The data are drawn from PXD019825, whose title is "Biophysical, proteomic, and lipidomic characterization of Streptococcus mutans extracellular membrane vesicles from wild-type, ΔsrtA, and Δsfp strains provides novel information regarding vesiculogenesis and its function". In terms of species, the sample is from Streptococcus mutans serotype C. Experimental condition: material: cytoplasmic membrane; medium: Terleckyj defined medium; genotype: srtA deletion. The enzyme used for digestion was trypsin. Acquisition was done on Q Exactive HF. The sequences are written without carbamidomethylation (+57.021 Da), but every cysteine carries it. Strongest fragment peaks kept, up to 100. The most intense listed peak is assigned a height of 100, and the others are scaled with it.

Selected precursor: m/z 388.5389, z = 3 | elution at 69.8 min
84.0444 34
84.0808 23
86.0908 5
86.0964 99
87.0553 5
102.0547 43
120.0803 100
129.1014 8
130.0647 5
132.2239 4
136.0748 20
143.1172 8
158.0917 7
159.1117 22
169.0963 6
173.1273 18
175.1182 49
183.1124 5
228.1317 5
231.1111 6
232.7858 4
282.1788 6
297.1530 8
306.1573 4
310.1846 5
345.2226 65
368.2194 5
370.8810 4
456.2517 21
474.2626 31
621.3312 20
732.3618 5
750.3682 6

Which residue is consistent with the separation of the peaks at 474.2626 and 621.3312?
Gap 147.0686: phenylalanine (F), residue mass 147.0684.

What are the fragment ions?
175.12 → y1
345.22 → y3
474.26 → y4
621.33 → y5
750.37 → y6
228.13 → b3
158.09 → y1-NH3
456.25 → y4-H2O
732.36 → y6-H2O
297.15 → b4-H2O
87.06 → a2
84.04 → imm E-H2O
86.10 → imm L/I
102.05 → imm E
120.08 → imm F

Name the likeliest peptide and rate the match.
* GGLSVEFEGLR [near certain, 99%]

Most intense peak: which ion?
m/z 120.0803: imm F, the immonium ion of phenylalanine.

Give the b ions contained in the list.
b3.

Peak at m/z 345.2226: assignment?
For m/z 345.2226, the assignment is y3: the last 3 residues (GLR), charge 1+.